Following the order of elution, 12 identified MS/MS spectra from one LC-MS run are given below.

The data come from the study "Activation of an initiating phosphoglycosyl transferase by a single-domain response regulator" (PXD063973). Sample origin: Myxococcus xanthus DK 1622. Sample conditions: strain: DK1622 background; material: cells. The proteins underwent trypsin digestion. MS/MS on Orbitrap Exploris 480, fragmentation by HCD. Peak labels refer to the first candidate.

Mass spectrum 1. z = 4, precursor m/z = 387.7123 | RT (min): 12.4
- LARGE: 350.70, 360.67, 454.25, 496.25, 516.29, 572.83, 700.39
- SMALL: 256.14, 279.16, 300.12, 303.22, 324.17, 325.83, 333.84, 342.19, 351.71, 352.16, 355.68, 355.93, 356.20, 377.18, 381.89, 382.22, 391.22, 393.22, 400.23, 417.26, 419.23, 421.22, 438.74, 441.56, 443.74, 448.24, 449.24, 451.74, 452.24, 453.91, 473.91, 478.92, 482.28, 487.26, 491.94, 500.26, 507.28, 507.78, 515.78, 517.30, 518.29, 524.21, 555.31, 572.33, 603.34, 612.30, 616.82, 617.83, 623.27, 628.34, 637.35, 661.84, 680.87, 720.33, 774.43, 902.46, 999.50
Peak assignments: 279.16 (y(4)++), 393.22 (y(6)++), 518.29 (y(8)++), 617.83 (y(10)++), 478.92 (y(12)+++), 487.26 (b(9)-H2O++)
Proposed sequence: IAEAQHLVEPERR
Confidence in the match: 90%
Molecular formula: C66H110N22O21
Intensity explained: 5%
Bond coverage: 5 of 12
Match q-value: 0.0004
Taxon: Myxococcus xanthus
Probably mixed in: GAPVSHPSDPWNKR [z=4] - 303.22 (y(2)+), 417.26 (y(3)+), 603.34 (y(4)+), 700.39 (y(5)+), 999.50 (y(8)+)

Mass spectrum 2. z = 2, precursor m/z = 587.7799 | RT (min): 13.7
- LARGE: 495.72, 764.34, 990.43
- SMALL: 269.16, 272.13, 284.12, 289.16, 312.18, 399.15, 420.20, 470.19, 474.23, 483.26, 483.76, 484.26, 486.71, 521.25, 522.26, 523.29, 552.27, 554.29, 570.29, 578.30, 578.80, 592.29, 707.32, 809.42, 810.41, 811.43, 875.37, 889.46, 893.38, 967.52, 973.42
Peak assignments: 289.16 (y(2)+), 420.20 (y(3)+), 521.25 (y(4)+), 592.29 (y(5)+), 707.32 (y(6)+), 764.34 (y(7)+), 893.38 (y(8)+), 990.43 (y(9)+), 495.72 (y(9)++), 552.27 (y(10)++), 272.13 (y(2)-NH3+), 875.37 (y(8)-H2O+), 486.71 (y(9)-H2O++), 284.12 (int. PEG), 399.15 (int. PEGD)
Proposed sequence: ALPEGDATMNR
Confidence in the match: 99%
Molecular formula: C47H79N15O18S
Intensity explained: 84%
Bond coverage: 9 of 10
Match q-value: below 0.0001
Taxon: Myxococcus xanthus

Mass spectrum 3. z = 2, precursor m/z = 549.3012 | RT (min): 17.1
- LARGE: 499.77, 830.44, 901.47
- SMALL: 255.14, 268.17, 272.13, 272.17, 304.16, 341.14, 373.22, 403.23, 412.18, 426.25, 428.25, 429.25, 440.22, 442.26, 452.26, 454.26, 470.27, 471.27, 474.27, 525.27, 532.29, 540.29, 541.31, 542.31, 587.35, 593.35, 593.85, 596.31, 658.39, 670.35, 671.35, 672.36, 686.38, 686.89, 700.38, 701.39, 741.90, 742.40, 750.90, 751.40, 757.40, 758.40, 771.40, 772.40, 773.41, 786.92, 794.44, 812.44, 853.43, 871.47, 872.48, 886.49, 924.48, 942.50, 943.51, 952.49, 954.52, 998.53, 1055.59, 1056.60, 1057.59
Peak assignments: 304.16 (y(2)+), 403.23 (y(3)+), 474.27 (y(4)+), 587.35 (y(5)+), 658.39 (y(6)+), 773.41 (y(7)+), 830.44 (y(8)+), 901.47 (y(9)+), 998.53 (y(10)+), 499.77 (y(10)++), 268.17 (b(3)+), 440.22 (b(5)+), 794.44 (b(9)+), 341.14 (int. PAGD), 412.18 (int. PAGDA)
Proposed sequence: VPAGDALAVER
Confidence in the match: 99%
Molecular formula: C47H80N14O16
Intensity explained: 55%
Bond coverage: 9 of 10
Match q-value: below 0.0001
Taxon: Myxococcus xanthus

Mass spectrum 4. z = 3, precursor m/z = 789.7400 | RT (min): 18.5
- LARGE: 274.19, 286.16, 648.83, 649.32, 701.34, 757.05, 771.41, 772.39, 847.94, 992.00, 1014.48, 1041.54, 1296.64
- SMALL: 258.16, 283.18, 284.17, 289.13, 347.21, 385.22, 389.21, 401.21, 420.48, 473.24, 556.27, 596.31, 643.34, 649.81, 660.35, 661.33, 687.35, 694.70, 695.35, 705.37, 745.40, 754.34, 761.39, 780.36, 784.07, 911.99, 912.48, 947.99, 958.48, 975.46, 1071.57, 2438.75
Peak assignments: 473.24 (y(4)+), 701.34 (y(6)+), 772.39 (y(7)+), 1014.48 (y(10)+), 1296.64 (y(13)+), 648.83 (y(13)++), 705.37 (y(14)++), 847.94 (y(17)++), 911.99 (y(18)++), 992.00 (y(19)++), 1041.54 (y(20)++), 286.16 (b(2)+), 385.22 (b(3)+), 958.48 (b(8)+), 1071.57 (b(9)+), 947.99 (b(18)++), 258.16 (a(2)+), 784.07 (precursor-NH3+++), 283.18 (int. PGK), 289.13 (int. C[+57.0215]K)
Proposed sequence: VWVC[+57.0215]KGEVLPGKGGQAPMPSNR
Confidence in the match: 90%
Molecular formula: C103H167N31O29S2
Intensity explained: 57%
Bond coverage: 10 of 21
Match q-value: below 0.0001
Taxon: Myxococcus xanthus

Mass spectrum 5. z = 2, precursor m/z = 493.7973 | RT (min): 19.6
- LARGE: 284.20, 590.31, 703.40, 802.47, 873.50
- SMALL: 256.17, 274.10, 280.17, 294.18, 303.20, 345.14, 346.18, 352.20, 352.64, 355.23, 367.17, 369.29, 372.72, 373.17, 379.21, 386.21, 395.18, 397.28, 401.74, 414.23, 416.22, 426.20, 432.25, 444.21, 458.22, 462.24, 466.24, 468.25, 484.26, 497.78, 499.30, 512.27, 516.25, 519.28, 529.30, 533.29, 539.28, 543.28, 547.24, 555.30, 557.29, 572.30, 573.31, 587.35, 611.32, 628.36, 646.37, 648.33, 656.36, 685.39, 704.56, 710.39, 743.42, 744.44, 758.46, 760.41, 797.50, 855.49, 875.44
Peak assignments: 303.20 (y(3)+), 432.25 (y(4)+), 519.28 (y(5)+), 590.31 (y(6)+), 703.40 (y(7)+), 352.20 (y(7)++), 802.47 (y(8)+), 401.74 (y(8)++), 873.50 (y(9)+), 284.20 (b(3)+), 397.28 (b(4)+), 414.23 (y(4)-H2O+), 572.30 (y(6)-H2O+), 685.39 (y(7)-H2O+), 855.49 (y(9)-H2O+), 274.10 (int. SEG), 345.14 (int. ASEG), 355.23 (int. AVLA), 373.17 (int. SEGV)
Proposed sequence: LAVLASEGVK
Confidence in the match: 99%
Molecular formula: C44H79N11O14
Intensity explained: 79%
Bond coverage: 7 of 9
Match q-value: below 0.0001
Taxon: Myxococcus xanthus

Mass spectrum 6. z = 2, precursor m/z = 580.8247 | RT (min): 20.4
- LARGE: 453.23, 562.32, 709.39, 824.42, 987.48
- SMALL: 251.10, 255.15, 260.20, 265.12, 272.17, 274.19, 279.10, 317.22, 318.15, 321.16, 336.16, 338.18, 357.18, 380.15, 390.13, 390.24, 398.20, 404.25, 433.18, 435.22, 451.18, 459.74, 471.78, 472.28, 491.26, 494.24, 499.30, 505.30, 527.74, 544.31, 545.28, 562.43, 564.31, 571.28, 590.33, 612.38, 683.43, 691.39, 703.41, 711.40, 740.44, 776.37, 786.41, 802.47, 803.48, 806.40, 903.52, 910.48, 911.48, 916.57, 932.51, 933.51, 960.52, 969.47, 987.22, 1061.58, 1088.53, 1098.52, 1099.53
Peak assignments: 272.17 (y(2)+), 499.30 (y(5)+), 612.38 (y(6)+), 683.43 (y(7)+), 740.44 (y(8)+), 903.52 (y(9)+), 960.52 (y(10)+), 1061.58 (y(11)+), 255.15 (y(2)-NH3+)
Proposed sequence: VTGYGALGVAPR
Confidence in the match: 90%
Molecular formula: C52H85N15O15
Intensity explained: 8%
Bond coverage: 8 of 11
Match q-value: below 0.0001
Taxon: Myxococcus xanthus
Probably mixed in: ATYDFGTSGLK [z=2] - 260.20 (y(2)+), 317.22 (y(3)+), 336.16 (b(3)+), 404.25 (y(4)+), 451.18 (b(4)+), 505.30 (y(5)+), 562.32 (y(6)+), 709.39 (y(7)+), 824.42 (y(8)+), 987.48 (y(9)+), 1088.53 (y(10)+)

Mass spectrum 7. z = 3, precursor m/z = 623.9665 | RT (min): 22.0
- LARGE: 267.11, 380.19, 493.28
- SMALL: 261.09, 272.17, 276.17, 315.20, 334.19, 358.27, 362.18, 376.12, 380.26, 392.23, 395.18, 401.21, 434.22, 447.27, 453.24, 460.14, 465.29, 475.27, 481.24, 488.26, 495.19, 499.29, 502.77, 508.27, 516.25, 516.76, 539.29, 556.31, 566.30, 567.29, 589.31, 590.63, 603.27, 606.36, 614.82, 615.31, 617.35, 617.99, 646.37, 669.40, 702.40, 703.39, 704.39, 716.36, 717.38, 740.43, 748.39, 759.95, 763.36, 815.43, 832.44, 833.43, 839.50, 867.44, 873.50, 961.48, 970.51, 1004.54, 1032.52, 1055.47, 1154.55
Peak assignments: 401.21 (y(3)+), 516.25 (y(4)+), 603.27 (y(5)+), 716.36 (y(6)+), 815.43 (y(7)+), 276.17 (b(2)+), 763.36 (b(7)+), 1055.47 (b(9)+), 1154.55 (b(10)+)
Proposed sequence: FKEASEAYEVLSDPER
Confidence in the match: 90%
Molecular formula: C82H124N20O30
Intensity explained: 10%
Bond coverage: 7 of 15
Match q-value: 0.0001
Taxon: Myxococcus xanthus
Probably mixed in: GAPHVLAADEAVAIGPSPAK [z=3] - 315.20 (y(3)+), 499.29 (y(5)+), 556.31 (y(6)+), 646.37 (b(7)+), 669.40 (y(7)+), 740.43 (y(8)+), 832.44 (b(9)+), 839.50 (y(9)+), 1032.52 (b(11)+)

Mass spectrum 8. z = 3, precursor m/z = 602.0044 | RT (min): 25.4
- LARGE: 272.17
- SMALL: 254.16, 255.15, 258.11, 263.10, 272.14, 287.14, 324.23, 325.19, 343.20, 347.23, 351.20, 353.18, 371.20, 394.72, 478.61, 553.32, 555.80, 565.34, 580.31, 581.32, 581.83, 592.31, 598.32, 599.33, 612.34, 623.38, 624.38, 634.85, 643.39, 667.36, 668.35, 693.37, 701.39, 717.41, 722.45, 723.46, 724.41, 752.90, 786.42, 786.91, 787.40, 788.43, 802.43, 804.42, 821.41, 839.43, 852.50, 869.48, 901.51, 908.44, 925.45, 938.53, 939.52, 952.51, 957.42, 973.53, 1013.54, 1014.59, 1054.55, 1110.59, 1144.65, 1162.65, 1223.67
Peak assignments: 272.17 (y(2)+), 869.48 (y(8)+), 1013.54 (y(10)+), 1110.59 (y(11)+), 555.80 (y(11)++), 1223.67 (y(12)+), 612.34 (y(12)++), 717.41 (y(14)++), 258.11 (b(3)+), 371.20 (b(4)+), 254.16 (y(2)-H2O+), 255.15 (y(2)-NH3+), 353.18 (b(4)-H2O+), 343.20 (a(4)+), 324.23 (int. LPL), 565.34 (int. PLLPGS), 598.32 (int. PGTVKD)
Proposed sequence: EAGLPLLPGSPGTVKDPR
Confidence in the match: 90%
Molecular formula: C80H134N22O25
Intensity explained: 54%
Bond coverage: 7 of 17
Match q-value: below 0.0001

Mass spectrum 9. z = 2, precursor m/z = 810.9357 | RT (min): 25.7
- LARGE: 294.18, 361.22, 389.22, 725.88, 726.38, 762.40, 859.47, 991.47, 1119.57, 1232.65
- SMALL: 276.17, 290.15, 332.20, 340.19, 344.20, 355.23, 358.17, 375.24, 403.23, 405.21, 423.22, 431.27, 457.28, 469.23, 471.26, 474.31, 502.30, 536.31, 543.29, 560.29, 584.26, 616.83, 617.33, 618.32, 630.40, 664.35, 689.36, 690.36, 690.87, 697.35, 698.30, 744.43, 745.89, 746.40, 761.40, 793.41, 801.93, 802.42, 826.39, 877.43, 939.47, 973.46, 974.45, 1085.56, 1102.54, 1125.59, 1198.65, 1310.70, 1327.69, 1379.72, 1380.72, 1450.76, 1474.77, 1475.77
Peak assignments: 294.18 (y(2)+), 423.22 (y(3)+), 536.31 (y(4)+), 762.40 (y(6)+), 877.43 (y(7)+), 991.47 (y(8)+), 1119.57 (y(9)+), 560.29 (y(9)++), 1232.65 (y(10)+), 616.83 (y(10)++), 1379.72 (y(11)+), 690.36 (y(11)++), 1450.76 (y(12)+), 725.88 (y(12)++), 761.40 (y(13)++), 389.22 (b(4)+), 502.30 (b(5)+), 630.40 (b(6)+), 859.47 (b(8)+), 1085.56 (b(10)+), 543.29 (b(10)++), 1198.65 (b(11)+), 1327.69 (b(12)+), 664.35 (b(12)++), 276.17 (y(2)-H2O+), 405.21 (y(3)-H2O+), 973.46 (y(8)-H2O+), 974.45 (y(8)-NH3+), 1102.54 (y(9)-NH3+), 361.22 (a(4)+), 474.31 (a(5)+), 801.93 (precursor-H2O++), 802.42 (precursor-NH3++), 290.15 (int. AAF), 332.20 (int. AFL), 340.19 (int. PEL), 358.17 (int. KND), 403.23 (int. AAFL), 469.23 (int. PELE), 471.26 (int. LKND), 617.33 (y(10)++ 13C), 690.87 (y(11)++ 13C), 726.38 (y(12)++ 13C), 1380.72 (y(11)+ 13C)
Proposed sequence: VAAFLKNDPELEFK
Confidence in the match: 99%
Molecular formula: C76H117N17O22
Intensity explained: 88%
Bond coverage: 11 of 13
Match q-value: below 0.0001
Taxon: Myxococcus xanthus

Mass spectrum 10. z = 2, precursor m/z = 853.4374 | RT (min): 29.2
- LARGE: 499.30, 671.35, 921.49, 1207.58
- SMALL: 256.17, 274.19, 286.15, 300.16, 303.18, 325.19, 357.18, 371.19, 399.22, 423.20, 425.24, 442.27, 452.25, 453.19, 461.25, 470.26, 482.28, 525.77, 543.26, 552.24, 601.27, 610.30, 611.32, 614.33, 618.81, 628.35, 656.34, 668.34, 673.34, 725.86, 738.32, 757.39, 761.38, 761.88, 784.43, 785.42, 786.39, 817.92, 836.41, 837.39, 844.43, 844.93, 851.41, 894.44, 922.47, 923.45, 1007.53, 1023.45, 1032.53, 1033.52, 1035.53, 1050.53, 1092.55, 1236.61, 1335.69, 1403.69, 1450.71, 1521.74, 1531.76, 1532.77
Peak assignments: 303.18 (y(2)+), 499.30 (y(4)+), 614.33 (y(5)+), 671.35 (y(6)+), 784.43 (y(7)+), 921.49 (y(8)+), 461.25 (y(8)++), 1050.53 (y(9)+), 525.77 (y(9)++), 1236.61 (y(10)+), 618.81 (y(10)++), 1335.69 (y(11)+), 668.34 (y(11)++), 1450.71 (y(12)+), 725.86 (y(12)++), 1521.74 (y(13)+), 761.38 (y(13)++), 817.92 (y(14)++), 256.17 (b(3)+), 371.19 (b(4)+), 470.26 (b(5)+), 656.34 (b(6)+), 1035.53 (b(9)+), 1092.55 (b(10)+), 1207.58 (b(11)+), 1403.69 (b(13)+), 1531.76 (b(14)+), 1032.53 (y(9)-H2O+), 610.30 (y(10)-NH3++), 452.25 (b(5)-H2O+), 442.27 (a(5)+), 628.35 (a(6)+), 1007.53 (a(9)+), 844.43 (precursor-H2O++), 300.16 (int. LAD), 325.19 (int. PVQ), 399.22 (int. LADV), 423.20 (int. HLGD), 453.19 (int. WEH), 761.88 (y(13)++ 13C), 844.93 (precursor-H2O++ 13C), 1532.77 (b(14)+ 13C)
Proposed sequence: ALADVWEHLGDPVQR
Confidence in the match: 99%
Molecular formula: C76H116N22O23
Intensity explained: 83%
Bond coverage: 13 of 14
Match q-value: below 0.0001
Taxon: Myxococcus xanthus

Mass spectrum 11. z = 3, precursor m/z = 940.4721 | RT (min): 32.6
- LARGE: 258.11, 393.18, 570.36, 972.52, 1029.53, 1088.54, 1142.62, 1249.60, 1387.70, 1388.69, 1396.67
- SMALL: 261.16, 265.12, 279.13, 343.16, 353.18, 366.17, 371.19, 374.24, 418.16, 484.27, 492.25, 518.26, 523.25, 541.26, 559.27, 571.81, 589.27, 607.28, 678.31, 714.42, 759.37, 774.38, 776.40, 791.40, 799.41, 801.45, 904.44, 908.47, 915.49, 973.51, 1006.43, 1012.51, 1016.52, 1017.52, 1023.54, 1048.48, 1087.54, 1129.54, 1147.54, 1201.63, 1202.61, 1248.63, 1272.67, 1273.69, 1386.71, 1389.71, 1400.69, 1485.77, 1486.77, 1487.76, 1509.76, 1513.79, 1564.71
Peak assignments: 261.16 (y(2)+), 374.24 (y(3)+), 570.36 (y(5)+), 714.42 (y(7)+), 801.45 (y(8)+), 915.49 (y(9)+), 972.52 (y(10)+), 1029.53 (y(11)+), 1142.62 (y(12)+), 571.81 (y(12)++), 559.27 (b(6)+), 1048.48 (b(10)+), 1147.54 (b(11)+), 1564.71 (b(15)+), 1012.51 (y(11)-NH3+), 541.26 (b(6)-H2O+), 1129.54 (b(11)-H2O+), 418.16 (int. STND)
Proposed sequence: ALDGTTPMNFVSTNDIIGGNSGSPVINK
Confidence in the match: 90%
Molecular formula: C120H195N33O43S
Intensity explained: 35%
Bond coverage: 13 of 27
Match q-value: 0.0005
Taxon: Myxococcus xanthus

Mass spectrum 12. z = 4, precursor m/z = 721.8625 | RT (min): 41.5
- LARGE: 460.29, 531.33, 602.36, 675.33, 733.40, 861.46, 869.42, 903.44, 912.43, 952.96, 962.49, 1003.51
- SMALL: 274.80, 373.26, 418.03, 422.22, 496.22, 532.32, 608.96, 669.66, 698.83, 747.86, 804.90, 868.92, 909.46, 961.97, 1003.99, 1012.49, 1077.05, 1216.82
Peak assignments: 373.26 (y(3)+), 460.29 (y(4)+), 531.33 (y(5)+), 602.36 (y(6)+), 733.40 (y(7)+), 861.46 (y(8)+), 962.49 (y(9)+), 747.86 (b(14)++), 868.92 (b(16)++), 912.43 (b(17)++), 961.97 (b(18)++), 1012.49 (b(19)++), 675.33 (b(19)+++), 422.22 (y(8)-H2O++), 903.44 (b(17)-H2O++), 952.96 (b(18)-H2O++), 1003.51 (b(19)-H2O++), 1003.99 (b(19)-NH3++), 869.42 (b(16)++ 13C)
Proposed sequence: VEDGKEESVDVHAVLESVTQMAASVVR
Confidence in the match: 90%
Molecular formula: C121H202N34O45S
Intensity explained: 79%
Bond coverage: 10 of 26
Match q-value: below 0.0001
Taxon: Myxococcus xanthus